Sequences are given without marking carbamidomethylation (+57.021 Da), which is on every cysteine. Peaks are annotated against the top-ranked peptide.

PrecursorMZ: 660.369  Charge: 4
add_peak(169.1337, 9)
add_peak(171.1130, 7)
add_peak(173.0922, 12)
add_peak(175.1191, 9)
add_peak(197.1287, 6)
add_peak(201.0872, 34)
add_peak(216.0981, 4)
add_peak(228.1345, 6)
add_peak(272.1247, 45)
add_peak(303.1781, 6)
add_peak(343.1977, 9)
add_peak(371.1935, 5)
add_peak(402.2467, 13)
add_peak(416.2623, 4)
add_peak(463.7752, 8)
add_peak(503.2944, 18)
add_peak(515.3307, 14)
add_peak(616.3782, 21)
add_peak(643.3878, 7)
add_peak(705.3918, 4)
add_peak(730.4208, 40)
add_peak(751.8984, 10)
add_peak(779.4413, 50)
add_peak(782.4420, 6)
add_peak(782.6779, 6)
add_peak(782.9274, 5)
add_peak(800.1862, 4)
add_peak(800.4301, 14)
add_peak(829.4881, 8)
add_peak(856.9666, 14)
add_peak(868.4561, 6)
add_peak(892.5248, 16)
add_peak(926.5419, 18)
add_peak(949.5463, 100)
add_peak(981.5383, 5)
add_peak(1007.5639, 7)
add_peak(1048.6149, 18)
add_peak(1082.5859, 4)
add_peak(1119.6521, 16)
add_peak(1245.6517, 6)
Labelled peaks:
mz,ion
175.12,y_1
303.18,y_2
402.25,y_3
515.33,y_4
643.39,y_5
730.42,y_6
829.49,y_7
926.54,y_8
463.78,y_8++
705.39,b_6
868.46,b_7
981.54,b_8
1082.59,b_9
1245.65,b_10
751.90,b_12++
800.43,b_13++
856.97,b_14++
779.44,b_20+++
1119.65,y_10-NH3
169.13,internal PV-CO
197.13,internal PV
216.10,internal SQ
228.13,internal VQ
Top candidate: KIAQTYYLTYKEPIPVSQLVQR (high)
Chemical formula: C123H196N30O34; Calculated mass: 2637.4530 Da; Backbone bonds with an ion: 15 of 21; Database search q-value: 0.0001; Source protein: Proteasome subunit alpha type-2 (Prosalpha2, P40301); Observed mass: 2637.447 Da

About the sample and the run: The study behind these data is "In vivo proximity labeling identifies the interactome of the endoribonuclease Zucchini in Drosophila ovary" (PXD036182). Organism of origin: Drosophila melanogaster. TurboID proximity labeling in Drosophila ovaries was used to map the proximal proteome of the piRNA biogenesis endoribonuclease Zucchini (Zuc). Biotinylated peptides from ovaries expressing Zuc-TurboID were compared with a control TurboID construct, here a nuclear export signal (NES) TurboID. Sample details: material: ovary; genotype: transgenic Zucchini-TurboID; treatment: bait: Zucchini-TurboID; extract: streptavidin-enriched biotinylated peptides. Protein digestion was performed with trypsin. MS2 spectra: HCD, acquired on Orbitrap Eclipse.